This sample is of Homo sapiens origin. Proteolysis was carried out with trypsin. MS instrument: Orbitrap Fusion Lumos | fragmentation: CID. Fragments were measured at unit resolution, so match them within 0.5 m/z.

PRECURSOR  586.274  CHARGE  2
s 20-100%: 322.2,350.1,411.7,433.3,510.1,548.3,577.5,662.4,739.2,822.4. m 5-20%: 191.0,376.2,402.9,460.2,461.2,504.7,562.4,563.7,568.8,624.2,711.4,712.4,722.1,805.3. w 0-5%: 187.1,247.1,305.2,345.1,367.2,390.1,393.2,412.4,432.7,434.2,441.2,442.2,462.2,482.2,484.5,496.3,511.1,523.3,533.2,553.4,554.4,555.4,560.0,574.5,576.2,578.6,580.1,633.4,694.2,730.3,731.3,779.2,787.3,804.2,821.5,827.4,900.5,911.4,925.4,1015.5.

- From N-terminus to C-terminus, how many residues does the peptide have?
  Peptide length = 7 residues.

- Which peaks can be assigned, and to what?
  376.2 is y1, 433.3 is y2, 548.3 is y3, 662.4 is y4, 822.4 is y5, 411.7 is y5^2+, 504.7 is y6^2+, 350.1 is b2, 510.1 is b3, 624.2 is b4, 739.2 is b5, 805.3 is y5-NH3, 402.9 is y5-H2O^2+, 722.1 is b5-NH3, 779.2 is b6-NH3, 322.2 is a2, 482.2 is a3, 577.5 is precursor-H2O^2+, 434.2 is y2 isotope, 511.1 is b3 isotope

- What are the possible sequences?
  YWC[+57.0215]NDGK[+229.1629]
Match confidence: very high, 99%